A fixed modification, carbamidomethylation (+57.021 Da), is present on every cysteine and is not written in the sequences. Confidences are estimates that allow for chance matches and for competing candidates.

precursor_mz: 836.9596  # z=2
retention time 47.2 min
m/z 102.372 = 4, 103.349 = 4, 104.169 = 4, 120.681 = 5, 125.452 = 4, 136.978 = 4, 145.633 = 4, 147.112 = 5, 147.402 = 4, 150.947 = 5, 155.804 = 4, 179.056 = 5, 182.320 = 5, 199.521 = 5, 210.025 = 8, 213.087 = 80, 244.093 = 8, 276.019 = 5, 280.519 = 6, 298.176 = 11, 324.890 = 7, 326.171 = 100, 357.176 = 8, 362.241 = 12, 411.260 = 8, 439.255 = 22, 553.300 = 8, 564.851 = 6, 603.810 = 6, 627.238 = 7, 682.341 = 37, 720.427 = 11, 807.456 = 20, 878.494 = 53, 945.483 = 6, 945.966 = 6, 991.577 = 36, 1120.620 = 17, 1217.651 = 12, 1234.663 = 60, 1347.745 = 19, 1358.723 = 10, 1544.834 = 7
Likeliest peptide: [+26.0157]-ADIINEIASSTGISKK (probable)
Modifications: an acetaldehyde adduct on the N-terminus | Calculated mass: 1671.9043 Da | Intensity explained: 78% | Cleavages seen: 10 of 15 | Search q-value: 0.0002 | Order not shown by the fragments: A1-D2, S10-I13, S14-K15
Explained peaks:
147.112  y1
362.241  y3
720.427  y7
807.456  y8
878.494  y9
991.577  y10
1120.620  y11
1234.663  y12
1347.745  y13
213.087  b2
326.171  b3
439.255  b4
553.300  b5
682.341  b6
298.176  a3
411.260  a4
244.093  NE internal
357.176  INE internal

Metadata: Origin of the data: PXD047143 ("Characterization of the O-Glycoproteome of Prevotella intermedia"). Sample origin: Prevotella intermedia ATCC 25611 = DSM 20706. Sample conditions: strain: ATCC 25611. Digestion of the proteins employed trypsin. Run on Orbitrap Fusion Lumos.